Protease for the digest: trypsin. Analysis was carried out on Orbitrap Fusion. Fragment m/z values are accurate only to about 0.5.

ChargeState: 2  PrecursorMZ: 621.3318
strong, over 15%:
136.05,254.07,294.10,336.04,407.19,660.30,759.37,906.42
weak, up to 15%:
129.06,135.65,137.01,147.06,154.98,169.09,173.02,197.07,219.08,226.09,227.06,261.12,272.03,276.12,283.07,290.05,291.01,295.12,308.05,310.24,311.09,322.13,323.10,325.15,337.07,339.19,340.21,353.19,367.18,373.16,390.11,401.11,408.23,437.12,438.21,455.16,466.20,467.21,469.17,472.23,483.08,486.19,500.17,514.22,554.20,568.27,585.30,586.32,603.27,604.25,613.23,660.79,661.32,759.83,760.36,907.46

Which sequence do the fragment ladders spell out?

In neutral form, the 2+ precursor at m/z 621.3318 has a mass of 1240.649 Da.

y ions in order from the C-terminus, measured from water plus a proton (19.018):
y1 147.06: +128.04 = K/Q
y2 294.10: +147.04 = F
y3 407.19: +113.09 = L/I
y5 603.27: +196.08 = a gap that could be P + V
y6 660.30: +57.03 = G
y7 759.37: +99.07 = V
y8 906.42: +147.05 = F
Final y -> MH+: 335.24 = an unassigned stretch

b ladder (N-terminus first), start = proton (1.007):
b2 173.02: +172.01 = a gap that could be A + T, or D + G
b3 336.04: +163.02 = Y
b4 483.08: +147.04 = F

So far the sequence reads [172.01 Da]YFVG[196.08 Da]LF(K/Q), with masses in place of the unread parts. L = Leu or Ile.

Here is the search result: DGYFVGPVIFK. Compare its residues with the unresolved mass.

172.01: DG, 172.048 by calculation
196.08: PV, 196.121 by calculation
The peptide's calculated mass is 1240.649 Da.

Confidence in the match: high, 99%
What each peak is: 129.06 = y1-H2O | 136.05 = imm(Y) | 147.06 = y1 | 154.98 = b2-H2O | 173.02 = b2 | 276.12 = y2-H2O | 294.10 = y2 | 308.05 = a3 | 336.04 = b3 | 390.11 = y3-NH3 | 407.19 = y3 | 408.23 = y3 iso1 | 455.16 = a4 | 483.08 = b4 | 585.30 = y5-H2O | 603.27 = y5 | 604.25 = y5 iso1 | 660.30 = y6 | 759.37 = y7 | 906.42 = y8 | 907.46 = y8 iso1